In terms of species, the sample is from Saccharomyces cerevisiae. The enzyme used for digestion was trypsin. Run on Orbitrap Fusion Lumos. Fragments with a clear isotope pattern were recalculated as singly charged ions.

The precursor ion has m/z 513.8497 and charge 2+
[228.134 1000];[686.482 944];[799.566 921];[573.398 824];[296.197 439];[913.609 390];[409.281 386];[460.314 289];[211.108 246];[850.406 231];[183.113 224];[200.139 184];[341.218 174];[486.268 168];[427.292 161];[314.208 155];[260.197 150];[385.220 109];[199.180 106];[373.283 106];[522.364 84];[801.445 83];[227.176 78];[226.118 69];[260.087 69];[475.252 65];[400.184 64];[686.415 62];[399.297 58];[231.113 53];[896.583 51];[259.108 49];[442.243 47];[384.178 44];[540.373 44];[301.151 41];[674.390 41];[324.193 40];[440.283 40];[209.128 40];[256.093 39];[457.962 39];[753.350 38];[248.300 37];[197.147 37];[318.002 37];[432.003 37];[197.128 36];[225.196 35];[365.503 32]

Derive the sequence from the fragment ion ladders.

The 2+ precursor ion, m/z 513.8497, has neutral mass 1025.685 Da.

y series | from C-terminus | start H2O + H+ (19.018):
y2 260.197: +241.179 = possibly K + L/I
y3 373.283: +113.086 = L/I
y4 460.314: +87.031 = S
y5 573.398: +113.084 = L/I
y6 686.482: +113.084 = L/I
y7 799.566: +113.084 = L/I
y8 913.609: +114.043 = N
Final y -> MH+: 113.08 = L/I

Series: b; read from: N-terminus; start: a proton (1.007):
b2 228.134: +227.127 = possibly A + R, or L/I + N, or Q + V
b3 341.218: +113.084 = L/I

Combined: LNLLLSL<241.179>. These steps give only the mass of each gap. L = Leu or Ile.

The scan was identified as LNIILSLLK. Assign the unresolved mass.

Gap 241.179 -> LK (241.179)
Whole peptide: calculated 1025.685 Da, measured 1025.685.

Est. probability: 0.99
Marked peaks: internal II-CO 199.180, a2 200.139, b2-NH3 211.108, internal II 227.176, b2 228.134, y2 260.197, internal ILS-H2O 296.197, internal ILS 314.208, b3-NH3 324.193, b3 341.218, y3 373.283, internal IILS 427.292, y4 460.314, y5 573.398, y6 686.482, y7 799.566, y8-NH3 896.583, y8 913.609